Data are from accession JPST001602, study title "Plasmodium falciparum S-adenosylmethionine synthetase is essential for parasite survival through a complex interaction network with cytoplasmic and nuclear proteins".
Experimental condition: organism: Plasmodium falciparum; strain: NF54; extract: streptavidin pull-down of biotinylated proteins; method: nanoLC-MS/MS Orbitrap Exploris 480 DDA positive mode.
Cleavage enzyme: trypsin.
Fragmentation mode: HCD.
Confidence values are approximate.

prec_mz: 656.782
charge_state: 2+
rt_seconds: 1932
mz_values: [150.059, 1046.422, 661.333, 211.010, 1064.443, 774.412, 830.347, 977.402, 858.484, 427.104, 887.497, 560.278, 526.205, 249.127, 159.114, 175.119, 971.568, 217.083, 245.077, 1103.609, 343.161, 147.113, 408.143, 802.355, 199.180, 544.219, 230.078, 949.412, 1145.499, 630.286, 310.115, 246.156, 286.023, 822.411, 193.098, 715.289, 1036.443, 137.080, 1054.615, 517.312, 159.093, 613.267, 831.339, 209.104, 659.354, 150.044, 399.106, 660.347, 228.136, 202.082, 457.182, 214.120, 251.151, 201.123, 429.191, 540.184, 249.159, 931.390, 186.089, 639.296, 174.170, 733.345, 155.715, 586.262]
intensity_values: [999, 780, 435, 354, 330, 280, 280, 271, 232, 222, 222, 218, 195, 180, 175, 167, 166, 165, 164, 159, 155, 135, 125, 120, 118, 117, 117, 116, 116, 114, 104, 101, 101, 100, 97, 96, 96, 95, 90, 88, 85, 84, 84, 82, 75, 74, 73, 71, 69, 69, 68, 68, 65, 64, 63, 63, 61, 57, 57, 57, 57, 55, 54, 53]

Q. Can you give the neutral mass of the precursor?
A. With 1.00728 as the proton mass, (m/z − 1.00728) × 2 = 1311.549 Da.

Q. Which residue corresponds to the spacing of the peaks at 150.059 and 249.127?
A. Observed 99.068, residue mass 99.068, matched to valine (V).

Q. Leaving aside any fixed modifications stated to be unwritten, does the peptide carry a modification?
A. No, none to report.

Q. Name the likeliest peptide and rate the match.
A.
#1 DEYLHGDFSVM | confident, 99%

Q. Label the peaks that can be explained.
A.
m/z 150.059: y1
m/z 249.127: y2
m/z 245.077: b2
m/z 408.143: b3
m/z 830.347: b7
m/z 977.402: b8
m/z 1064.443: b9
m/z 1046.422: b9-H2O
m/z 1145.499: b10-H2O
m/z 217.083: a2
m/z 949.412: a8
m/z 1036.443: a9
m/z 310.115: internal-HGD
m/z 457.182: internal-HGDF

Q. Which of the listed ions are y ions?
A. y1 and y2.

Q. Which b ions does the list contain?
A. b2, b3, b7, b8 and b9.

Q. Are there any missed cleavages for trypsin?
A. None present.